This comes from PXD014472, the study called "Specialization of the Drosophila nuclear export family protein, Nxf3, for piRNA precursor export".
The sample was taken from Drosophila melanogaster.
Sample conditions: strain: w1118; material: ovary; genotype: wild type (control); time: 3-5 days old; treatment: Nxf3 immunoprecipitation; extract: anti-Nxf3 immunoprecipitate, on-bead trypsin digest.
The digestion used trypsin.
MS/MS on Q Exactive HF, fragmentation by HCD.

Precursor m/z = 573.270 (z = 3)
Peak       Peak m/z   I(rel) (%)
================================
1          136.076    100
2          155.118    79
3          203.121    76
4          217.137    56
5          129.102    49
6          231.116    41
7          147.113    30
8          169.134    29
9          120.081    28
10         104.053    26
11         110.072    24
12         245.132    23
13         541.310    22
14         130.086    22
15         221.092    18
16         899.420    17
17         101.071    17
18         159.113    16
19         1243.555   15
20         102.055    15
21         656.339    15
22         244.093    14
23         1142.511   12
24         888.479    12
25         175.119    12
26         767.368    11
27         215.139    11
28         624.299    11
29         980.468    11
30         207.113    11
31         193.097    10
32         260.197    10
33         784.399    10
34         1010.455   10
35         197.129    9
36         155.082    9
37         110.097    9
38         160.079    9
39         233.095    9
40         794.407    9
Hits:
- VMIMTDQDQDGSHIK: 99%
Formula: C70H116N20O26S2
Matched intensity: 44%
Bond coverage: 9 of 14
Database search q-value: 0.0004
Order not fixed by the main ion series: V1-M2, I3-M4, D6-Q7, G11-H13
Interpreted peaks: 203.121: a2, 129.102: y1-H2O, 231.116: b2, 147.113: y1, 104.053: imm M, 110.072: imm H, 541.310: y5, 130.086: y1-NH3, 899.420: y8, 101.071: imm Q, 1243.555: y11, 656.339: y6, 1142.511: y10, 767.368: y7-NH3, 260.197: y2, 784.399: y7, 1010.455: y9-NH3